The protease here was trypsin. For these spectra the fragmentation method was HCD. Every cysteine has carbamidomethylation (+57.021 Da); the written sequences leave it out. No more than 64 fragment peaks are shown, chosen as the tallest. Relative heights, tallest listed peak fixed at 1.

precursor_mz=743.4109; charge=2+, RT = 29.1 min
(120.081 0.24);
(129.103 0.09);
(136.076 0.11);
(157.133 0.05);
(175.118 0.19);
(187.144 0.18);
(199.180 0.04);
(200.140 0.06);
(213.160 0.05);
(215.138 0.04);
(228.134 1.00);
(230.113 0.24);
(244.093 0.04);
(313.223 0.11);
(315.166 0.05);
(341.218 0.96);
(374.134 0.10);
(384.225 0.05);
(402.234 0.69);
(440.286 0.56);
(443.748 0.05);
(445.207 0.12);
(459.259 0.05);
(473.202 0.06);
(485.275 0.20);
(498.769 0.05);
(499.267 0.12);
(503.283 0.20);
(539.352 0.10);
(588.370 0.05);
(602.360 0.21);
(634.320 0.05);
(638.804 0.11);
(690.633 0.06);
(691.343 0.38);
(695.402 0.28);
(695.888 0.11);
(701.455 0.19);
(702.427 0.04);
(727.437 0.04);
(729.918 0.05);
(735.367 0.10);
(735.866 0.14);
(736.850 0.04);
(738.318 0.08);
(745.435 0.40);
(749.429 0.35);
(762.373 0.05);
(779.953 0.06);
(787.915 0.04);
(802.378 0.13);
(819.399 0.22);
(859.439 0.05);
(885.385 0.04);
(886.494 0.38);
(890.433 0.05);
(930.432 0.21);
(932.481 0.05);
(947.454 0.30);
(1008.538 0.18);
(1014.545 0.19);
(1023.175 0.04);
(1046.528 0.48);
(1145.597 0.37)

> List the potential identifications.
(carb)-ALIVVQQGMTPSAK, probability 99%

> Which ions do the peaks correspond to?
402.234 (y4) | 503.283 (y5) | 634.320 (y6) | 691.343 (y7) | 819.399 (y8) | 947.454 (y9) | 1046.528 (y10) | 1145.597 (y11) | 228.134 (b2) | 341.218 (b3) | 440.286 (b4) | 539.352 (b5) | 129.103 (y1-H2O) | 384.225 (y4-H2O) | 485.275 (y5-H2O) | 802.378 (y8-NH3) | 930.432 (y9-NH3) | 200.140 (a2) | 313.223 (a3) | 213.160 (int(IV))

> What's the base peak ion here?
The ion at m/z 228.134 is b2, corresponding to the first 2 residues (AL), charge 1+.

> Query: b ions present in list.
b2, b3, b4 and b5.